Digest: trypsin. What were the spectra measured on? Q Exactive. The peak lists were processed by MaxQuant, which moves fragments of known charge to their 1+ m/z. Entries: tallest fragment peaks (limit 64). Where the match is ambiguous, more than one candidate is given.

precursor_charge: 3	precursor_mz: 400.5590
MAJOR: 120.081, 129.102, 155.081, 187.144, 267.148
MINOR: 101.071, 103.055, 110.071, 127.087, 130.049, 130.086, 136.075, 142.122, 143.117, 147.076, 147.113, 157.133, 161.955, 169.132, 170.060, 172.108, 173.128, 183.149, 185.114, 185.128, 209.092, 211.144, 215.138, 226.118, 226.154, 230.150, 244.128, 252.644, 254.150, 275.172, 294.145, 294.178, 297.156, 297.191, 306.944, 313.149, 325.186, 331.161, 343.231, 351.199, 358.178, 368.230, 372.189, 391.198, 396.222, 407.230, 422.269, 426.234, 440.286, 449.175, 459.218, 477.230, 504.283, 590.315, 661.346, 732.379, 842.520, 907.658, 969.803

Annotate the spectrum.
147.08: y1 +Q, 275.17: y2 +K, 477.23: y4 +SD, 590.32: y5 +L, 661.35: y6 +A, 732.38: y7 +A, 215.14: b2 +TL, 130.05: y1-NH3, 372.19: y3-H2O, 459.22: y4-H2O, 407.23: y8-H2O²⁺, 294.18: b3-H2O, 351.20: b4-H2O, 187.14: a2, 254.15: PGV internal, 313.15: SDK-H2O internal, 325.19: PGVA internal, 331.16: SDK internal, 396.22: PGVAA internal, 101.07: Q immonium

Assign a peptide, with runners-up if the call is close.
- TLPGVAALSDKQ [99%]

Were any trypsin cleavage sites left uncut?
The peptide has 1, after K11.